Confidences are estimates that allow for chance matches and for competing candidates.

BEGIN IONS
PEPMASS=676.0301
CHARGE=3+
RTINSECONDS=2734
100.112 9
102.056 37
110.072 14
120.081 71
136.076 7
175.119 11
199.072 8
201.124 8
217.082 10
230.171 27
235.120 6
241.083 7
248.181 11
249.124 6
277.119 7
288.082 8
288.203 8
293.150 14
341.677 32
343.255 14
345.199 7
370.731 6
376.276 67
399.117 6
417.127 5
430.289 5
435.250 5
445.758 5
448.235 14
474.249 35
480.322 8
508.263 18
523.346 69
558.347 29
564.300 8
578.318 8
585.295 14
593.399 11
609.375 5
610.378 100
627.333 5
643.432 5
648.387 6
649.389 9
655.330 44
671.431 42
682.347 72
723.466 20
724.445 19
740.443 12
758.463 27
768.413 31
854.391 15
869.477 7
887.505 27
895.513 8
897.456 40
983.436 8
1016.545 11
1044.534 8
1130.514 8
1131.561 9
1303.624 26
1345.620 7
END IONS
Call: [TMT6plex]-ISQLSEEN[Deamidated]GDLSFK[TMT6plex]
Probability correct: 0.99
Modifications: a TMT 6/10/11-plex tag on the N-terminus, deamidation on N8 and a TMT 6/10/11-plex tag on K14 | Formula: C83[13C]8H146N18[15N]2O31 | Monoisotopic mass: 2025.0672 Da | Intensity explained: 52% | Residues whose order the peaks leave open: G9-D10
What each peak is: 102.06: E immonium; 120.08: F immonium; 199.07: SE-H2O internal; 201.12: LS internal; 217.08: SE internal; 230.17: whole tag; 288.08: N[Deamidated]GD internal; 343.26: b1; 376.28: y1; 417.13: EN[Deamidated]GD internal; 430.29: b2; 523.35: y2; 558.35: b3; 610.38: y3; 643.43: a4; 671.43: b4; 723.47: y4; 758.46: b5; 887.51: b6; 895.51: y6; 1016.55: b7; 1303.62: b10

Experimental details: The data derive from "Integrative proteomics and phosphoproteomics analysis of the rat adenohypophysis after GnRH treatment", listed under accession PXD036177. The origin of the sample is Rattus norvegicus. Sample conditions: material: adenohypophysis; multiplexed conditions: negative control and GnRH (gonadorelin) treated. Digestion of the proteins employed trypsin. Mass spectrometer: Q Exactive HF. Fragmentation method: HCD.